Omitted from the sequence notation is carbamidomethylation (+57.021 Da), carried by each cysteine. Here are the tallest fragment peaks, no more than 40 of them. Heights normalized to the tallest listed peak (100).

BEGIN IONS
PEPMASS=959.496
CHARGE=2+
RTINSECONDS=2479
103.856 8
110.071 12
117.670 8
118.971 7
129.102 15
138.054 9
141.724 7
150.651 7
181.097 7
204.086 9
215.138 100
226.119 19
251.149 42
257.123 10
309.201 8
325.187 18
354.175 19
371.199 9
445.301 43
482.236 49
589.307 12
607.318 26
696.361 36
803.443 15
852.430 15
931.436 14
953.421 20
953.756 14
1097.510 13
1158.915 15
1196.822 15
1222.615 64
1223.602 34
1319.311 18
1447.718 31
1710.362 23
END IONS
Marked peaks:
y2 +PV: 215.138
y6: 696.361
b2 +HI: 251.149
b6: 607.318
b8 +PV: 803.443
b11 +YQQ: 1222.615
b13 +PQ: 1447.718
b15 2+ +QQ: 852.430
y3-H2O: 325.187
b6-H2O: 589.307
QP internal: 226.119
QQ internal: 257.123
QQP internal: 354.175
QQPQ internal: 482.236
imm(H): 110.071
Leading candidate: HIPTSAPVYQQPQQQPV (probable, 90%)
Modifications: none
Molecular formula: C86H132N24O26
Calculated monoisotopic mass: 1916.9745 Da
Share of listed intensity explained: 60%
Bond coverage: 6 of 16
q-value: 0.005
From protein: LIM and SH3 domain protein 1 (LASP1, Q14847)
Protein positions: 163-179
Measured neutral mass: 1916.977 Da
Residues the ladder does not order: H1-I2, P3-A6, P7-V8, Y9-Q11, P12-Q13, P16-V17

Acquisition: The study covers Homo sapiens and Mus musculus. Digestion: none; peptides measured without protease treatment. MS/MS acquired on Q Exactive.